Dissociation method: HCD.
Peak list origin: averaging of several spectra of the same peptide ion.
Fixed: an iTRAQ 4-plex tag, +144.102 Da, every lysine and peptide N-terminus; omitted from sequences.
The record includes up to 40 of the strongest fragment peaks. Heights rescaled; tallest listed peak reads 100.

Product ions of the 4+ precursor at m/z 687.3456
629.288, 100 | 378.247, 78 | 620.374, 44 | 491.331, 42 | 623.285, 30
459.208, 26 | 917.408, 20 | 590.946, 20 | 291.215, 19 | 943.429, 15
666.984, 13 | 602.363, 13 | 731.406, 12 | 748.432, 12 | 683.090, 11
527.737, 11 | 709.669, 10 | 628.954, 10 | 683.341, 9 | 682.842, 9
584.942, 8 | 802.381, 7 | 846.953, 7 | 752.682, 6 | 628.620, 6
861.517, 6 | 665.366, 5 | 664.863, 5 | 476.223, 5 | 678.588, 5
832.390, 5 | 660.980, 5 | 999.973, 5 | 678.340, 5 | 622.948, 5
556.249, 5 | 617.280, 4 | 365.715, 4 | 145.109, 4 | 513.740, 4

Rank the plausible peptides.
REENEDHTNKNDDIQEISK (confidence 99%)

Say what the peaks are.
  145.109 tag ion
  291.215 y1
  365.715 y5-H2O 2+
  378.247 y2
  459.208 b6 2+
  491.331 y3
  527.737 b7 2+
  590.946 b12 3+
  602.363 y4-H2O
  620.374 y4
  629.288 b13 3+
  666.984 b14 3+
  682.842 precursor-H2O 4+
  683.090 precursor-NH3 4+
  683.341 precursor-NH3 4+ isotope
  709.669 b15 3+
  731.406 y5-NH3
  748.432 y5
  752.682 b16 3+
  802.381 b5
  846.953 y12 2+
  861.517 y6
  917.408 b6
  943.429 b13 2+
  999.973 b14 2+

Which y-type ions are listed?
y1, y2, y3, y4, y5, y6 and y12.

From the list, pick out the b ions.
b5, b6, b7, b12, b13, b14, b15 and b16.

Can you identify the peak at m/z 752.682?
m/z: 752.682 | Ion: b16 3+ | Description: the first 16 residues (REENEDHTNKNDDIQE), charge 3+